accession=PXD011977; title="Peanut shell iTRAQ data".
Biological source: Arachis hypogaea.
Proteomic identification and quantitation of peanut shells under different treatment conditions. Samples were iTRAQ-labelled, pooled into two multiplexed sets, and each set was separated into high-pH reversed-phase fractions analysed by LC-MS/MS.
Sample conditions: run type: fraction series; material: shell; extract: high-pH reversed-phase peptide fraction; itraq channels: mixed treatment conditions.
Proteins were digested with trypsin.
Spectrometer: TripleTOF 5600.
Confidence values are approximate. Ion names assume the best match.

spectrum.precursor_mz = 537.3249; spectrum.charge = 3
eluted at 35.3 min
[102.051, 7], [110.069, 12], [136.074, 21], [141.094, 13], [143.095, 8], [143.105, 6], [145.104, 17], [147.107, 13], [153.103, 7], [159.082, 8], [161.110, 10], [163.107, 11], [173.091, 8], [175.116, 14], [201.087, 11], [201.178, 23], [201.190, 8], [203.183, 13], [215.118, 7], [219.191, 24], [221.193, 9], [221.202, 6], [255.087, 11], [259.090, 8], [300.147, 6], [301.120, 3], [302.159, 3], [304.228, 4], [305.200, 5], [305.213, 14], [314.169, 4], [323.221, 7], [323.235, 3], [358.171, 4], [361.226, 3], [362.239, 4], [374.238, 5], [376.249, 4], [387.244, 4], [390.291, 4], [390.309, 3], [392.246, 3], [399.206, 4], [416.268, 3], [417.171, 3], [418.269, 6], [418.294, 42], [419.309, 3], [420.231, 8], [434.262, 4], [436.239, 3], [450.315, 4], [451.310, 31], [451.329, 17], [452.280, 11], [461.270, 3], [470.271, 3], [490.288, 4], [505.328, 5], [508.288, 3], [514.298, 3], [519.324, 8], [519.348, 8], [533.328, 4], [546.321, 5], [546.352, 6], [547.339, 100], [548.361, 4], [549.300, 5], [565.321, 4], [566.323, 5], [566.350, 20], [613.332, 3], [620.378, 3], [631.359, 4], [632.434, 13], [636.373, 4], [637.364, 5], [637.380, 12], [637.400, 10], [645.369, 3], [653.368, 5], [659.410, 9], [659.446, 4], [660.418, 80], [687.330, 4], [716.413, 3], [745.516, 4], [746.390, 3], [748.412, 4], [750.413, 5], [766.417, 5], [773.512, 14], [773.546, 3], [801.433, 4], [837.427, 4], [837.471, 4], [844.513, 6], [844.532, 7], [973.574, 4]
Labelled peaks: 451.310: y(1), 566.350: y(2), 637.380: y(3), 766.417: y(4), 837.471: y(5), 418.294: b(1), 547.339: b(2), 660.418: b(3), 773.512: b(4), 844.532: b(5), 973.574: b(6), 748.412: y(4)-H2O, 390.309: a(1), 519.348: a(2), 632.434: a(3), 314.169: internal-LAE
Match: [+304.2054]-LELLAEADK[+304.2054] (99%)
Mods: an iTRAQ 8-plex tag on the N-terminus and an iTRAQ 8-plex tag on K9; Formula: C58[13C]14H124N16[15N]2O22; Error: -1.2 ppm; Bond coverage: 8 of 8; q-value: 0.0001; Precursor neutral mass: 1608.953 Da; Order taken from the database: none